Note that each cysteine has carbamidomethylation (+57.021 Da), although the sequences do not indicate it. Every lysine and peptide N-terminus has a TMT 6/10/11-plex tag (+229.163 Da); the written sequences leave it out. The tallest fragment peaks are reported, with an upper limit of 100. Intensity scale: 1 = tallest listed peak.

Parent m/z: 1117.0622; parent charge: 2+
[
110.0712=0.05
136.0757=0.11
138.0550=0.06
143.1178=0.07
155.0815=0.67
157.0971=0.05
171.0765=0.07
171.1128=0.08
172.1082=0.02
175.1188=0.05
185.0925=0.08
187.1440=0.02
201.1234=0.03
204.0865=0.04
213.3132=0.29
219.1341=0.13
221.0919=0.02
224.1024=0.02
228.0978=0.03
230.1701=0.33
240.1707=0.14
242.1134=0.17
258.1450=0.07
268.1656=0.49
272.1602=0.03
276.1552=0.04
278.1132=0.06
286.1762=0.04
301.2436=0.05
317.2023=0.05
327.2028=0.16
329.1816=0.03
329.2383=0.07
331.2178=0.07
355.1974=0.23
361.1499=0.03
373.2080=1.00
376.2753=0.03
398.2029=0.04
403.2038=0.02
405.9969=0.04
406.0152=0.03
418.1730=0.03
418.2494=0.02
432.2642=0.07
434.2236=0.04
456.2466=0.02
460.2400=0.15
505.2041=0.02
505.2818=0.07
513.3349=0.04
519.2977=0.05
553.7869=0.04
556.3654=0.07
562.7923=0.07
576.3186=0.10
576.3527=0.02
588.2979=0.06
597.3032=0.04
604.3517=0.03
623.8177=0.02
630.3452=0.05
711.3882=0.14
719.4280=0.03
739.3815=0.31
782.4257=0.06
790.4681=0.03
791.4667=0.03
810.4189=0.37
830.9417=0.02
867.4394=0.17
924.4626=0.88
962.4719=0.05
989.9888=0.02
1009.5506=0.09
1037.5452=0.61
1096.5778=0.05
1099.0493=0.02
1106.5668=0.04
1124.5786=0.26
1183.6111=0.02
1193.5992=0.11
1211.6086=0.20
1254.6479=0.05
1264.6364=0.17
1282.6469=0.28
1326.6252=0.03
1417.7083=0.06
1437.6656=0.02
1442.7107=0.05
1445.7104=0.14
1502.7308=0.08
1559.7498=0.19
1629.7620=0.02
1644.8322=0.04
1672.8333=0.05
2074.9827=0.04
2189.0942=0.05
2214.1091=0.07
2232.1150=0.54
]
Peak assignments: {"219.1341": "y2 +LS", "276.1552": "y3 +G", "373.2080": "y4 +P", "460.2400": "y5 +S", "331.2178": "b1 +T", "432.2642": "b2 +T", "519.2977": "b3 +S", "576.3186": "b4 +G", "739.3815": "b5 +Y", "810.4189": "b6 +A", "867.4394": "b7 +G", "924.4626": "b8 +G", "1037.5452": "b9 +L", "1124.5786": "b10 +S", "1211.6086": "b11 +S", "1282.6469": "b12 +A", "1445.7104": "b13 +Y", "1502.7308": "b14 +G", "1559.7498": "b15 +G", "1672.8333": "b16 +L", "201.1234": "y2-H2O", "258.1450": "y3-H2O", "355.1974": "y4-H2O", "1106.5668": "b10-H2O", "1193.5992": "b11-H2O", "1264.6364": "b12-H2O", "711.3882": "a5", "782.4257": "a6", "1009.5506": "a9", "1096.5778": "a10", "1183.6111": "a11", "1254.6479": "a12", "1417.7083": "a13", "1644.8322": "a16", "143.1178": "internal GL-CO", "155.0815": "internal PG", "157.0971": "internal SP-CO", "171.1128": "internal GL", "185.0925": "internal SP", "221.0919": "internal GY", "224.1024": "internal SPG-H2O", "242.1134": "internal SPG", "268.1656": "internal PGL", "272.1602": "internal GLT", "278.1132": "internal YGG", "329.1816": "internal GGLT", "136.0757": "immonium Y", "230.1701": "tag ion"}
Top candidate: TTSGYAGGLSSAYGGLTSPGLS, high, 99%
Chemical formula: C94[13C]4H154N23[15N]O35; Backbone bonds with an ion: 20 of 21; Protein match: Keratin, type II cytoskeletal 8 (KRT8, P05787); Organism: Homo sapiens; Cleavage: one end was not made by the enzyme; Stretches of unproven order: L21-S22

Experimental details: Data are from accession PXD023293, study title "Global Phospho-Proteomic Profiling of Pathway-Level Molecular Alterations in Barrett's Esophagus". The analysed material came from Homo sapiens. Experimental condition: material: esophageal biopsy; multiplexed: Barrett's esophagus, paired adjacent normal and non-Barrett's control biopsies. enzyme=trypsin. Instrument | Q Exactive HF-X. Fragment peaks have been charge-reduced to 1+ wherever their charge could be determined.